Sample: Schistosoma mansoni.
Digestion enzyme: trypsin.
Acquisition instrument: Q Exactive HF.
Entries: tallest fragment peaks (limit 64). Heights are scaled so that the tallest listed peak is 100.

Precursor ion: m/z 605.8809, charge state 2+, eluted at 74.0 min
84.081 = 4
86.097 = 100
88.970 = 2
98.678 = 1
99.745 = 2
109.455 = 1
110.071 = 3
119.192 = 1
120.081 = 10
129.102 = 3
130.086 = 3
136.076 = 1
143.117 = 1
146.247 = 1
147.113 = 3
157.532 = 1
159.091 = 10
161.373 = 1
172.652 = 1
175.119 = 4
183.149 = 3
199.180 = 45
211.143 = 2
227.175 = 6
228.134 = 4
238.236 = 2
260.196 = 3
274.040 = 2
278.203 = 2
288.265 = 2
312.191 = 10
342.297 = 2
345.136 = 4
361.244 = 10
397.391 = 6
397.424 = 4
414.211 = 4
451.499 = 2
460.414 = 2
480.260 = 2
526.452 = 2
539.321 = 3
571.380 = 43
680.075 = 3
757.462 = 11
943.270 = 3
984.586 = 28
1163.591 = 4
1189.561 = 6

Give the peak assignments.
147.113: y1 | 260.196: y2 | 361.244: y3 | 571.380: y5 | 757.462: y6 | 984.586: y9 | 227.175: b2 | 129.102: y1-H2O | 130.086: y1-NH3 | 199.180: a2 | 183.149: int(PI-CO) | 211.143: int(PI) | 228.134: int(IGG) | 312.191: int(PIT) | 414.211: int(GGLW) | 84.081: imm(K-NH3) | 86.097: imm(L/I) | 159.091: imm(W)

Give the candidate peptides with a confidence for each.
IIGGLWPITLK
Reliability: 99%

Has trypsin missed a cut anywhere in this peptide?
None present.

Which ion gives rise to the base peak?
The peak at m/z 86.097 comes from imm(L/I), that is, the immonium ion of leucine or isoleucine.

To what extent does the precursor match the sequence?
The calculated m/z is 605.8815, so the error is -1.1 ppm.

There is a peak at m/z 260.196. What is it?
The ion observed at m/z 260.196 is y2. It represents the last 2 residues (LK), charge 1+.